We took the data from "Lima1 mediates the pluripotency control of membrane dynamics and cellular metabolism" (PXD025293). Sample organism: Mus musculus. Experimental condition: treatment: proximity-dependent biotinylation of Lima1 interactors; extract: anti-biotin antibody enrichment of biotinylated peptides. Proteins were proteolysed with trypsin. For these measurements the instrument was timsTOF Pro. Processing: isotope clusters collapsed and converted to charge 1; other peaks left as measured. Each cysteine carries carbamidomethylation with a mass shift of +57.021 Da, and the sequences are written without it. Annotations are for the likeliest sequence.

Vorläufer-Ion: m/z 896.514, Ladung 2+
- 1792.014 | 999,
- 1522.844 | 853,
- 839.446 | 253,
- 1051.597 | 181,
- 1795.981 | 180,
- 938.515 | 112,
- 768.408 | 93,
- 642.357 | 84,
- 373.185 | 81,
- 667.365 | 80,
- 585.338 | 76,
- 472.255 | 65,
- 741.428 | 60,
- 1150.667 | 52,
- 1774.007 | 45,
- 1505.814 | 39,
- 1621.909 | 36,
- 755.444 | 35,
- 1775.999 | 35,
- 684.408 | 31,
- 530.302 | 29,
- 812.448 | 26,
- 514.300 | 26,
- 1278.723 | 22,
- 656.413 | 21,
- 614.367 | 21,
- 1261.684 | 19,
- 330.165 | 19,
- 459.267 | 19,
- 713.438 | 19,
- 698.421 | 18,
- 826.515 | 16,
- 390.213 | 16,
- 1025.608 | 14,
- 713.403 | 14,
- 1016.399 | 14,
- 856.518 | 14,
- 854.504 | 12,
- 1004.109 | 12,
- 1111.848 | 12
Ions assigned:
459.267 y4
530.302 y5
667.365 y6
768.408 y7
839.446 y8
938.515 y9
1051.597 y10
1150.667 y11
1278.723 y12
713.403 y13^2
1522.844 y14
1621.909 y15
514.300 b5
642.357 b6
741.428 b7
854.504 b8
1505.814 y14-17
614.367 a6
826.515 a8
1792.014 p
373.185 PFQ internal
472.255 VPFQ internal
585.338 PFQVL internal
684.408 PFQVLV internal
Top candidate: LGVPFQVLVATHAGLNR, probability 99%
Modifications: none | Molecular formula: C82H134N24O21 | Monoisotopic mass: 1791.0155 Da | Cleavages seen: 12 of 16 | Taxon: Mus musculus